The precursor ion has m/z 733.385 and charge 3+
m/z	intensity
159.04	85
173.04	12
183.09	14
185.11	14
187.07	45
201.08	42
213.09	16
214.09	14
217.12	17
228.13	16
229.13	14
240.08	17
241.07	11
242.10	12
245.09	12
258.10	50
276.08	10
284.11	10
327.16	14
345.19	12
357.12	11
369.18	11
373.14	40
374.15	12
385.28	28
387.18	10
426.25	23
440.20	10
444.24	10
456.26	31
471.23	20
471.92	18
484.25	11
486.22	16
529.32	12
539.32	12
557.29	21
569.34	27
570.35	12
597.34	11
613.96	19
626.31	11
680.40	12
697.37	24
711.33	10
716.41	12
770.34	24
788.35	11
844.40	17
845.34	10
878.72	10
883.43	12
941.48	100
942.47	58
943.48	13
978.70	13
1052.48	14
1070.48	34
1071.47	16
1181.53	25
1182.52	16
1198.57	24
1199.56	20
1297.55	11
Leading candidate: SVAEGLSGSLVQEPFQLATEK[Label:13C(6)15N(2)]
Match confidence: 99%
Modified residues: a heavy SILAC label on K21 | Elemental formula: C90[13C]6H156N22[15N]2O34 | Calculated monoisotopic mass: 2197.1358 Da | Cleavages seen: 16 of 20 | Source protein: Targeting protein for Xklp2 (TPX2, Q9ULW0) | Organism: Homo sapiens | Order taken from the database: S1-V2, S7-S9, E20-K21
Annotated peaks: 159.04: a2, 187.07: b2, 240.08: b3-H2O, 258.10: b3, 284.11: y2, 369.18: b4-H2O, 385.28: y3, 387.18: b4, 426.25: b5-H2O, 444.24: b5, 456.26: y4, 471.23: y8^2+, 539.32: b6-H2O, 557.29: b6, 569.34: y5, 570.35: y5 13C, 626.31: b7-H2O, 697.37: y6, 770.34: b9-H2O, 788.35: b9, 844.40: y7, 845.34: y7 13C, 883.43: b10-H2O, 941.48: y8, 942.47: y8 13C, 1052.48: y9-H2O, 1070.48: y9, 1071.47: y9 13C, 1181.53: y10-NH3, 1182.52: y10-NH3 13C, 1198.57: y10, 1199.56: y10 13C, 1297.55: y11

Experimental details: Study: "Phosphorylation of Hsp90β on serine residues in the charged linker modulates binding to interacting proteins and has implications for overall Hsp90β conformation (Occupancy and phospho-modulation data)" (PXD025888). Taxon: Homo sapiens. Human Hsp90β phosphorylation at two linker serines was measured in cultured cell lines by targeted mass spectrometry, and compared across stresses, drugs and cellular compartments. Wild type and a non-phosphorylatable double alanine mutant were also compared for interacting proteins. The instrument was Orbitrap Fusion. Low-resolution MS/MS; allow 0.5 m/z on fragment masses.